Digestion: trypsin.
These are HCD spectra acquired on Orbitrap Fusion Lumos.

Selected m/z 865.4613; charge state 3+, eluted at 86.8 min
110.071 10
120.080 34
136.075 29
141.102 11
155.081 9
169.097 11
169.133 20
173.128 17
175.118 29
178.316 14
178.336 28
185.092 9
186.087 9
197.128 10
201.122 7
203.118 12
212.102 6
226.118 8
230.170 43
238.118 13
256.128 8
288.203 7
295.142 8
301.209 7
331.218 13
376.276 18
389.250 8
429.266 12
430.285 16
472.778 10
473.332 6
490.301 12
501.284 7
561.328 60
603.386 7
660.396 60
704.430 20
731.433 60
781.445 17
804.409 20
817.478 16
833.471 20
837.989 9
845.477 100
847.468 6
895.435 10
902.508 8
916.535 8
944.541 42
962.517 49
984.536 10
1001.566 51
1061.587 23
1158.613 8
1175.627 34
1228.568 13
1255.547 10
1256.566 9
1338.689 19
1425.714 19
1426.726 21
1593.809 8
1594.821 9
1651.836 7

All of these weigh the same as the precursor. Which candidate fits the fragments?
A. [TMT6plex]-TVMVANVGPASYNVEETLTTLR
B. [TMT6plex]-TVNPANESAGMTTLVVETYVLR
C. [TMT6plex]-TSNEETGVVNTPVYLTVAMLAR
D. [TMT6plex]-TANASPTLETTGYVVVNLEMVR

Selected: A, [TMT6plex]-TVMVANVGPASYNVEETLTTLR.

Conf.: 99%
Assignments: {"845.477": "b6+", "561.328": "b3+", "731.433": "b5+", "660.396": "b4+", "1001.566": "b8+", "962.517": "y8+", "230.170": "cleaved tag", "944.541": "b7+", "1175.627": "y10+", "175.118": "y1+", "136.075": "immonium Y", "1061.587": "y9+", "1426.726": "y12+ isotope", "833.471": "y7+", "704.430": "y6+", "1425.714": "y12+", "1338.689": "y11+", "430.285": "b2+", "817.478": "a6+", "331.218": "b1+", "238.118": "internal PAS-H2O", "490.301": "y4+", "169.097": "internal PA", "141.102": "internal PA-CO", "984.536": "b8-NH3+", "1594.821": "y14+ isotope", "155.081": "internal GP", "186.087": "internal AN", "389.250": "y3+", "256.128": "internal PAS", "1593.809": "y14+", "1158.613": "y10-NH3+", "226.118": "internal GPA", "603.386": "y5+", "288.203": "y2+"}